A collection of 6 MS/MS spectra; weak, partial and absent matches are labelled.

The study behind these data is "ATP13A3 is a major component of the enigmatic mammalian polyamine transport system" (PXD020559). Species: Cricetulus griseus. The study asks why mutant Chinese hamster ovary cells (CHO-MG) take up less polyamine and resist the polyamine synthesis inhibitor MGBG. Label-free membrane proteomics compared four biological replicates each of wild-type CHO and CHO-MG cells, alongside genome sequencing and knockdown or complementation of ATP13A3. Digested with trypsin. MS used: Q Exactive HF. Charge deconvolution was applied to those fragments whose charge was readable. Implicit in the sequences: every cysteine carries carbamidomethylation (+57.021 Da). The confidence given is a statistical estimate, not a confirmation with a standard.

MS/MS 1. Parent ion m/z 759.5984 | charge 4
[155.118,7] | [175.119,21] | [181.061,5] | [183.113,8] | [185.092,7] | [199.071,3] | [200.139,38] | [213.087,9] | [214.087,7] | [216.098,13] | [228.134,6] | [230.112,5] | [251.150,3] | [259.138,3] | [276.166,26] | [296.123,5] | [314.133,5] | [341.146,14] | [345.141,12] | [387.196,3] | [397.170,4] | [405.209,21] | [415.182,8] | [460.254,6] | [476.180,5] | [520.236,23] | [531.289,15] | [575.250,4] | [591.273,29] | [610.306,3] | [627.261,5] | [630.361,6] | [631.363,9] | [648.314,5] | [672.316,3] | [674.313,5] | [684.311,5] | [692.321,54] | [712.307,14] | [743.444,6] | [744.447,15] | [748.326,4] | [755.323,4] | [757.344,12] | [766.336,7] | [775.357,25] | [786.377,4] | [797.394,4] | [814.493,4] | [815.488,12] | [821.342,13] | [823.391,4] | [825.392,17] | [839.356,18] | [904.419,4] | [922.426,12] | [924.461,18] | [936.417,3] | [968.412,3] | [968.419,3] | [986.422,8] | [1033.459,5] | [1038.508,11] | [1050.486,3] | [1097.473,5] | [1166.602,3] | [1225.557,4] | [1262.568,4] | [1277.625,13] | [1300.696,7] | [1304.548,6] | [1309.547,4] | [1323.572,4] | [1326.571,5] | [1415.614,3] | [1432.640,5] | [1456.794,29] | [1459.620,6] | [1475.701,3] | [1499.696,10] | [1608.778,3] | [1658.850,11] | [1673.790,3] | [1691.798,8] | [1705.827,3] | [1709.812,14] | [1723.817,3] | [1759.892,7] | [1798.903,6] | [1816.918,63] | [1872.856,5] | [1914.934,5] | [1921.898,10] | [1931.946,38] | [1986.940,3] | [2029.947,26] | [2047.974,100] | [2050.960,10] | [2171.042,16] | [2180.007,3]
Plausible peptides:
- SQEMVHLVNKEPSETPDQFM(ox)TADETR 0.99
Theoretical neutral mass: 3034.3648 Da | Matched intensity: 44% | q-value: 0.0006
Fragment matches: 175.119 y1, 199.071 b2-NH3, 216.098 b2, 259.138 y2-NH3, 276.166 y2, 296.123 int(EPS-H2O), 314.133 int(EPS), 341.146 int(PDQ), 345.141 b3, 387.196 y3-H2O, 405.209 y3, 415.182 int(PSET), 476.180 b4, 520.236 y4, 575.250 b5, 591.273 y5, 627.261 int(PSETPD), 674.313 y6-H2O, 684.311 a6, 692.321 y6, 712.307 b6, 775.357 y20+++, 797.394 a7, 821.342 y7-H2O, 825.392 b7, 839.356 y7, 922.426 y8-CH4SO, 924.461 b8, 968.412 y8-H2O, 986.422 y8, 1038.508 b9, 1050.486 y9-CH4SO, 1166.602 b10, 1262.568 y11-CH4SO, 1277.625 b11-H2O, 1309.547 y11-NH3, 1326.571 y11, 1608.778 b14, 1691.798 b15-H2O, 1709.812 b15, 1921.898 b17, 2180.007 b19-NH3

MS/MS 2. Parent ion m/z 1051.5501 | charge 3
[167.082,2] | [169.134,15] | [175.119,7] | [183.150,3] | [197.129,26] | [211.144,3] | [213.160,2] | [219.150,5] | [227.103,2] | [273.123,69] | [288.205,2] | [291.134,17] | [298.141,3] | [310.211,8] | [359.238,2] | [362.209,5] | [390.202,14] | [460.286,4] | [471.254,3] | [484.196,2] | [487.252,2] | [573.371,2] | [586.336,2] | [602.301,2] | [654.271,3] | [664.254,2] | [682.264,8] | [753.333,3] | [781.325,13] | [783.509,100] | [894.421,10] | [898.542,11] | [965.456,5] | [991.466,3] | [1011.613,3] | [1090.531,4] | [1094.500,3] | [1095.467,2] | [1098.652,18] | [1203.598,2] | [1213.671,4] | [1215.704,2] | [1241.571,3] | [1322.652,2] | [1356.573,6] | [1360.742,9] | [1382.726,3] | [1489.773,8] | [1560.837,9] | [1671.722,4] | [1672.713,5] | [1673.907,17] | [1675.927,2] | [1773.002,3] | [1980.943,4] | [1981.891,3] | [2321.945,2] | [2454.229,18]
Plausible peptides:
- (ac)-TFVPVIPEACSHVLAEFDSLDPLLTALR 0.99
Theoretical neutral mass: 3151.6264 Da | Matched intensity: 80% | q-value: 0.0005
Fragment matches: 169.134 int(VP-CO), 175.119 y1, 183.150 int(IP-CO), 197.129 int(VP), 211.144 int(IP), 213.160 int(VI), 227.103 int(PE), 273.123 b2-H2O, 288.205 y2, 291.134 b2, 298.141 int(PEA), 310.211 int(PVI), 359.238 y3, 362.209 a3, 390.202 b3, 460.286 y4, 484.196 int(CSHV), 487.252 b4, 573.371 y5, 682.264 int(PEACSH), 783.509 y7, 898.542 y8, 1011.613 y9, 1098.652 y10, 1213.671 y11, 1360.742 y12, 1489.773 y13, 1560.837 y14, 1673.907 y15, 1773.002 y16, 2454.229 y22

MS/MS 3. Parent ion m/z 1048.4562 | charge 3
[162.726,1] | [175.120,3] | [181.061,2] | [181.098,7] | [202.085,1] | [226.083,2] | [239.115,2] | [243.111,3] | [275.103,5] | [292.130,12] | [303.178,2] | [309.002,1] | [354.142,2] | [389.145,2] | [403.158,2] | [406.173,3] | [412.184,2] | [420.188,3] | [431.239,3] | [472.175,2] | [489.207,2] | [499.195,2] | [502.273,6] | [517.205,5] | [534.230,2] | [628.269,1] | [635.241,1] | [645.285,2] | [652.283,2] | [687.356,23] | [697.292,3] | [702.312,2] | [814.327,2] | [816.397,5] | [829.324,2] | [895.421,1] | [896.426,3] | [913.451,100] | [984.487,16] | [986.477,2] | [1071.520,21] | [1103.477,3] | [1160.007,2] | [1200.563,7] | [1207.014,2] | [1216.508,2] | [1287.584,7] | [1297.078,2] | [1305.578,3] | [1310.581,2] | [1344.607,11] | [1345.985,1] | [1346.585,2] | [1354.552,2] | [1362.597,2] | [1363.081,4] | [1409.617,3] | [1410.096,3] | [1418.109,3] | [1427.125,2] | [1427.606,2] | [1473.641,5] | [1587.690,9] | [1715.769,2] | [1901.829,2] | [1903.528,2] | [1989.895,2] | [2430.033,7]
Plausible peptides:
- (ac)-MTQFFFGCTCVITEMFM(ox)LAVM(ox)AYDR 0.30
- (ac)-MTQFFFGCTCVITEM(ox)FM(ox)LAVMAYDR 0.15
- (ac)-MTQFFFGCTCVITEM(ox)FMLAVM(ox)AYDR 0.10
The peaks do not settle the modification site.
Fragment matches, taking the likeliest candidate: 175.120 y1, 275.103 b2, 403.158 b3, 412.184 y7-H2O++, 697.292 b5, 1362.597 y11-NH3, 2430.033 y20-NH3

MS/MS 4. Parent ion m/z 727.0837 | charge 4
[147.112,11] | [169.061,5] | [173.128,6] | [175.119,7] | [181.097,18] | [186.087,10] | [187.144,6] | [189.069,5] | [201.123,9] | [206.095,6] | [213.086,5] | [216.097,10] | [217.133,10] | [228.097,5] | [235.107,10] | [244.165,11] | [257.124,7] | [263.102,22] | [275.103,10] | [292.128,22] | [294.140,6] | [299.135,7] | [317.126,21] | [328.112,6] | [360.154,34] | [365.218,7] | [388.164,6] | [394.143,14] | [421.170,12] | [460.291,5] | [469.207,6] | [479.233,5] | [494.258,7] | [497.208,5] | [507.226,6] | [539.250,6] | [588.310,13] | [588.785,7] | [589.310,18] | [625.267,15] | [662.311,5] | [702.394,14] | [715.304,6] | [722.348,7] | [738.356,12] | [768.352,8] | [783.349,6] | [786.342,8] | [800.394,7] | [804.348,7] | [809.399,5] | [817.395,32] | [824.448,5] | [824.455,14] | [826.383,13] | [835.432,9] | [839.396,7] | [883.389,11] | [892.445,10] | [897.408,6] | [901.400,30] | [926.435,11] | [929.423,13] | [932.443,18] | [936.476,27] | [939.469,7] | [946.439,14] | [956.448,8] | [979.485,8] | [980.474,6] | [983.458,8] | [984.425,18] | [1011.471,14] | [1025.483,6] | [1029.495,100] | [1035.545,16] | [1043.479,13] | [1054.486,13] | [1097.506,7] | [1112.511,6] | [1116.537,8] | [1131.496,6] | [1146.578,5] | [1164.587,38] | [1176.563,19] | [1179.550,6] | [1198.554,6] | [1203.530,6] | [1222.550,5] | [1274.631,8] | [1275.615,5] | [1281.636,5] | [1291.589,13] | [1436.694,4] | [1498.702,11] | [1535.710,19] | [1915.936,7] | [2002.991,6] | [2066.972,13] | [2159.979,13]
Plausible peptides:
- MGQAGSTISNSHAQPFDFPDDNQNAKK 0.90
Theoretical neutral mass: 2904.3097 Da | Matched intensity: 29% | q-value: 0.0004 | Source protein: Gap junction protein (Gja1, Q80Z93) | Protein positions: 320-346
Fragment matches: 147.112 y1, 189.069 b2, 216.097 int(AGS), 257.124 int(GQA), 317.126 b3, 328.112 int(PDD), 360.154 int(PFD), 388.164 b4, 460.291 y4, 507.226 int(PFDF), 588.785 y10++, 702.394 y6, 768.352 y13++, 800.394 y7-NH3, 932.443 y8, 1029.495 y9, 1176.563 y10, 1222.550 y22-NH3++, 1291.589 y11, 1535.710 y13, 2159.979 y19

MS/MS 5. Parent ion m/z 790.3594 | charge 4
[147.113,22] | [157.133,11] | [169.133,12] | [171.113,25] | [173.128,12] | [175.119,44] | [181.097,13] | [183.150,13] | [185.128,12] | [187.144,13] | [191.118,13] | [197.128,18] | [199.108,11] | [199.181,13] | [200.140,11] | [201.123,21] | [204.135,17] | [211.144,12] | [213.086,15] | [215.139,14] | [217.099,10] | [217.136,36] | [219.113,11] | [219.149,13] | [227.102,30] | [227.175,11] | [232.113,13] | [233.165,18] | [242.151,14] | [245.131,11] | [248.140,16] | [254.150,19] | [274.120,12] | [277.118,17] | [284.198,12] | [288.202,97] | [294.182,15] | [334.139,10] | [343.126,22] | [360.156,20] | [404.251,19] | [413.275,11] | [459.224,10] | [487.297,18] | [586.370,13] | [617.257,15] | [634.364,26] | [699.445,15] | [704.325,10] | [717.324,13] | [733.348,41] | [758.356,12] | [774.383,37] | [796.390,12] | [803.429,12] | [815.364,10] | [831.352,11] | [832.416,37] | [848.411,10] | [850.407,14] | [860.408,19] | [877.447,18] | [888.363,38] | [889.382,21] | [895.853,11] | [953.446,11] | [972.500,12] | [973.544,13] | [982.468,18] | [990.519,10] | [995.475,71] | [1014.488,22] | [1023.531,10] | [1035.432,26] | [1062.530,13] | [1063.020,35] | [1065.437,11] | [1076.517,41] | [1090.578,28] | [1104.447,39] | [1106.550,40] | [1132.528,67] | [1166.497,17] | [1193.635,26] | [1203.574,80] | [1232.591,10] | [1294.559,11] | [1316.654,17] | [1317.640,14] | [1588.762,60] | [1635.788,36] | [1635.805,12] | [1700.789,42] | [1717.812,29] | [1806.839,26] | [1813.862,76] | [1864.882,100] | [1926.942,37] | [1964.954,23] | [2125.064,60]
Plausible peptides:
- VPAFEGDDGFCVFESNAIAHYVSNEDLR 0.99
Theoretical neutral mass: 3157.4087 Da | Matched intensity: 36% | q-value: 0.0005
Fragment matches: 169.133 a2, 175.119 y1, 197.128 b2, 288.202 y2, 334.139 int(FEG), 617.257 int(PAFEGD), 733.348 y6, 831.352 b8, 832.416 y7, 850.407 y15-H2O++, 888.363 b9, 982.468 y17++, 995.475 y8, 1035.432 b10, 1132.528 y9, 1203.574 y10, 1316.654 y11, 1588.762 y14, 1700.789 y15-NH3, 1717.812 y15, 1864.882 y16

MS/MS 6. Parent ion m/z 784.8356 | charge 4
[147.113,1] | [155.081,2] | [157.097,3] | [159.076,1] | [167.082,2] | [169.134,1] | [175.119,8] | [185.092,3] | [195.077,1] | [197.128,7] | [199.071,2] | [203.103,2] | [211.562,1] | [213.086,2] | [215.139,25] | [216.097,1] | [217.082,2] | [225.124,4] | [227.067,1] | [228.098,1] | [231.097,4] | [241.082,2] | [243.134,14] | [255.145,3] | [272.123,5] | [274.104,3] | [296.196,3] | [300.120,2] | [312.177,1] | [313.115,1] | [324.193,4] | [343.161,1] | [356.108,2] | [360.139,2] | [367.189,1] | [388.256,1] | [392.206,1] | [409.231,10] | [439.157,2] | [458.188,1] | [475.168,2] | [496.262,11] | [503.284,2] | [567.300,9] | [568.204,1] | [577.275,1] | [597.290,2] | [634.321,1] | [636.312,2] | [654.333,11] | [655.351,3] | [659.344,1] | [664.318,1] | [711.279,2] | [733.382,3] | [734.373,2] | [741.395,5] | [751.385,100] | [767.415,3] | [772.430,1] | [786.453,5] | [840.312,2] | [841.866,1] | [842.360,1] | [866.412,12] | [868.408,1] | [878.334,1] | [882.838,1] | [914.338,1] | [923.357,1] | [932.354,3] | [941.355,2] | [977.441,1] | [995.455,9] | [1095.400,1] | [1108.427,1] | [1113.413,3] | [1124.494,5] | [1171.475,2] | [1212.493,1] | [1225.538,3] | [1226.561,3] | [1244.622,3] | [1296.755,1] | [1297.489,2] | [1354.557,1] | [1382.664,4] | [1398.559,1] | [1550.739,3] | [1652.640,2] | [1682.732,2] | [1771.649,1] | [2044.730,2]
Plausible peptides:
- ELVGDTGSQEGDHEPSGSETEEDPSASPHR 0.90
Theoretical neutral mass: 3135.3137 Da | Matched intensity: 73% | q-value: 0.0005 | Source protein: Small integral membrane protein 13 (Smim13, A0A061IBG2) | Protein positions: 43-72
Fragment matches: 157.097 int(VG), 159.076 int(TG), 167.082 int(PS-H2O), 175.119 y1, 185.092 int(PS), 199.071 int(DT-H2O), 203.103 int(ET-CO), 213.086 int(DP), 215.139 a2, 216.097 int(SQ), 217.082 int(DT), 225.124 b2-H2O, 231.097 int(ET), 243.134 b2, 272.123 int(VGD), 274.104 int(GDT), 300.120 int(DPS), 312.177 y2, 324.193 b3-H2O, 343.161 int(PSAS), 360.139 int(ETE), 367.189 y7-H2O++, 392.206 y3-NH3, 409.231 y3, 439.157 int(EGDH), 458.188 int(PSGSE), 475.168 int(TEED), 496.262 y4, 567.300 y5, 577.275 int(PSASPH), 597.290 b6-H2O, 654.333 y6, 751.385 y7, 841.866 y16++, 842.360 y16++ isotope, 866.412 y8, 977.441 y9-H2O, 995.455 y9, 1124.494 y10, 1171.475 b12-NH3, 1225.538 y11, 1682.732 y16